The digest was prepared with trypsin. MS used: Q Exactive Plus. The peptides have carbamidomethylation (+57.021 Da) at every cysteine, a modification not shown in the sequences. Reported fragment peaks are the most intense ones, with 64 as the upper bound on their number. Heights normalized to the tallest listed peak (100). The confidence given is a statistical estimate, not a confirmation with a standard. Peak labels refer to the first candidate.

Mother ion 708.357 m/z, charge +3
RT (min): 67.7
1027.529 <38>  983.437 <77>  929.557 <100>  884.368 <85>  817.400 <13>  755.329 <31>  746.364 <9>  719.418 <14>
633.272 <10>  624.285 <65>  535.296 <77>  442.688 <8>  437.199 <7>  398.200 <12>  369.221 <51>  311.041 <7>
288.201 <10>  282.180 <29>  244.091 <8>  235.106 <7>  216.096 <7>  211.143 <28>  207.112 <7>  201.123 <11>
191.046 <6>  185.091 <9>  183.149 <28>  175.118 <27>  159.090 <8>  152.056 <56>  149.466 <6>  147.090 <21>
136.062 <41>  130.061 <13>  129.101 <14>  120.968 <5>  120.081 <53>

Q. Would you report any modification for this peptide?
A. Affirmative: phosphorylation on S16.

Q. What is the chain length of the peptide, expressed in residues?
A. Number of residues: 19.

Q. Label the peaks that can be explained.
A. 175.118 -> y1+ +R, 369.221 -> y3+ +PP, 633.272 -> y5+ +PS[Phospho], 746.364 -> y6+ +L, 817.400 -> y7+ +A, 1027.529 -> y9+ +PL, 624.285 -> b6+, 755.329 -> b7+ +M, 884.368 -> b8+ +E, 442.688 -> b8++, 983.437 -> b9+ +V, 535.296 -> y5-H3PO4+, 719.418 -> y7-H3PO4+, 929.557 -> y9-H3PO4+, 183.149 -> int(LP-CO), 211.143 -> int(LP), 282.180 -> int(PLA)

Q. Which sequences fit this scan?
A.
1. HAALCAMEVLPLALPS[Phospho]PPR - 99%

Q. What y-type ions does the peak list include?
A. y1, y3, y5, y6, y7 and y9.

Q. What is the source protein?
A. ATPase family AAA domain-containing protein 2B (ATAD2B, Q9ULI0), residues 924 to 942.